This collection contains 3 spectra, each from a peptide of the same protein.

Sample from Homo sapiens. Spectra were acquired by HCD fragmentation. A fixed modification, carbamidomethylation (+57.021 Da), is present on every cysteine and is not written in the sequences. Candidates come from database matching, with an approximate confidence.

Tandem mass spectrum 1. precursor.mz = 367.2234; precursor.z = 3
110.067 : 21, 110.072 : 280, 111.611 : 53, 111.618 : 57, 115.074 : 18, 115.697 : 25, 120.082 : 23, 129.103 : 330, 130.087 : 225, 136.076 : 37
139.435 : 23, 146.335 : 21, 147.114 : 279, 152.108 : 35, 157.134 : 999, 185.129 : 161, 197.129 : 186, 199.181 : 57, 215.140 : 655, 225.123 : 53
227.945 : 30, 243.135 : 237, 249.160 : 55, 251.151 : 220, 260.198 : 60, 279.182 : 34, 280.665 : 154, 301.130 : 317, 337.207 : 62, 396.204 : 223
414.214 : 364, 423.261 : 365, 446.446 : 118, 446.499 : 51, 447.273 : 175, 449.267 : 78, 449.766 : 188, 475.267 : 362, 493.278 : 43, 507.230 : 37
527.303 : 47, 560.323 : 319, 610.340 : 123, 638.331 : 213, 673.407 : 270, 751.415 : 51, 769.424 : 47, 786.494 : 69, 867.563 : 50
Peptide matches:
* ALELLHYLK (confidence 0.99)
Marked peaks:
110.072 → imm H
129.103 → y1-H2O+
130.087 → y1-NH3+
136.076 → imm Y
147.114 → y1+
157.134 → a2+
185.129 → b2+
215.140 → internal LE-CO
225.123 → internal LE-H2O
243.135 → internal LE
251.151 → internal LH
260.198 → y2+
280.665 → y4++
301.130 → internal HY
337.207 → y5++
414.214 → internal LHY
423.261 → y3+
449.267 → y7-H2O++
493.278 → internal ELLH
527.303 → internal LLHY
560.323 → y4+
673.407 → y5+
786.494 → y6+

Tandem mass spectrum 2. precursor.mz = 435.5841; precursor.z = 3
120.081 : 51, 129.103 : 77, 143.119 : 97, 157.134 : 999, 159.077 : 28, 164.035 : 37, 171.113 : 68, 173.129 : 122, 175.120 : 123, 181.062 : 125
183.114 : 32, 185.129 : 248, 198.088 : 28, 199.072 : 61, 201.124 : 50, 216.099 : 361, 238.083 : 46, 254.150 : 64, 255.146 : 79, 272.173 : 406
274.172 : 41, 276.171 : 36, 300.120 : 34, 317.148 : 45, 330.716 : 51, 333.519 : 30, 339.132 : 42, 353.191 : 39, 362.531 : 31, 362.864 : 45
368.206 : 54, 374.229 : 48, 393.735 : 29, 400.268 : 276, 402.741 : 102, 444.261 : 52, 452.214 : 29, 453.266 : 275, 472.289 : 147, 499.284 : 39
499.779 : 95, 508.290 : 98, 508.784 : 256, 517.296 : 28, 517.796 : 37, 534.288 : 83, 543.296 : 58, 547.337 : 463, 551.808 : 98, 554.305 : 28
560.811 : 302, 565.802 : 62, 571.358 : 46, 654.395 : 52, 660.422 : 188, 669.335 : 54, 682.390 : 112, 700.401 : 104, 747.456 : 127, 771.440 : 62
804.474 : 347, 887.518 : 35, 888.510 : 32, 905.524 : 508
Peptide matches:
* ALSQTGSLFKPR (confidence 0.99)
Marked peaks:
120.081 → imm F
157.134 → a2+
159.077 → internal TG
173.129 → internal LS-CO
175.120 → y1+
183.114 → internal LS-H2O
185.129 → b2+
198.088 → internal SQ-H2O
201.124 → internal LS
216.099 → internal SQ
254.150 → b3-H2O+
255.146 → y2-NH3+
272.173 → y2+
274.172 → y4++
276.171 → internal FK
317.148 → internal SQT
330.716 → y5++
374.229 → y6++
393.735 → y7-H2O++
400.268 → y3+
402.741 → y7++
444.261 → y8-H2O++
453.266 → y8++
547.337 → y4+
551.808 → y10-H2O++
560.811 → y10++
660.422 → y5+
747.456 → y6+
804.474 → y7+
887.518 → y8-H2O+
905.524 → y8+

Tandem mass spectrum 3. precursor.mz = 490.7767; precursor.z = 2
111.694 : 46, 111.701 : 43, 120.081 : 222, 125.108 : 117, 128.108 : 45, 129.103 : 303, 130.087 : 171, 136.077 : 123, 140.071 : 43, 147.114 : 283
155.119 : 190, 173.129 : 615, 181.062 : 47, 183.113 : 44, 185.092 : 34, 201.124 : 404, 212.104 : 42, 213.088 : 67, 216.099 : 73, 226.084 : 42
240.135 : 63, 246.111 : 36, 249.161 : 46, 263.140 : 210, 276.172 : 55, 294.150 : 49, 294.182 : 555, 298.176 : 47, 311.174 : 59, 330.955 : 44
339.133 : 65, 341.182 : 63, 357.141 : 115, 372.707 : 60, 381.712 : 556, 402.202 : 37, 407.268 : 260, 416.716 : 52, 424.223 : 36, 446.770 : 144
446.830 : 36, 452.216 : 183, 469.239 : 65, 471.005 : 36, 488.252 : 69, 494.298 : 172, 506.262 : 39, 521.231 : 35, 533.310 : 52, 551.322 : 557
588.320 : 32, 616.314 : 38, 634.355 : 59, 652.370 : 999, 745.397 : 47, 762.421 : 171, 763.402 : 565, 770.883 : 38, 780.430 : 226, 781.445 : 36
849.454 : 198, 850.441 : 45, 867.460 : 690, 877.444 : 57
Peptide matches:
* LSQTGSLFK (confidence 0.99)
Marked peaks:
120.081 → imm F
129.103 → y1-H2O+
130.087 → y1-NH3+
147.114 → y1+
173.129 → a2+
183.113 → b2-H2O+
201.124 → b2+
216.099 → internal SQ
246.111 → internal TGS
276.172 → y2-H2O+
294.182 → y2+
311.174 → b3-H2O+
381.712 → y7-H2O++
407.268 → y3+
469.239 → b5-H2O+
494.298 → y4+
533.310 → y5-H2O+
551.322 → y5+
634.355 → y6-H2O+
652.370 → y6+
762.421 → y7-H2O+
763.402 → y7-NH3+
780.430 → y7+
849.454 → y8-H2O+
850.441 → y8-NH3+
867.460 → y8+

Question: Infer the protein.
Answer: Small ribosomal subunit protein mS29 (DAP3, P51398).

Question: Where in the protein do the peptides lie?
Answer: ALELLHYLK (105-113), ALSQTGSLFKPR (309-320), LSQTGSLFK (310-318).

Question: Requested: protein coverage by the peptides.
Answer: 5% of the protein: 21 of 398 residues.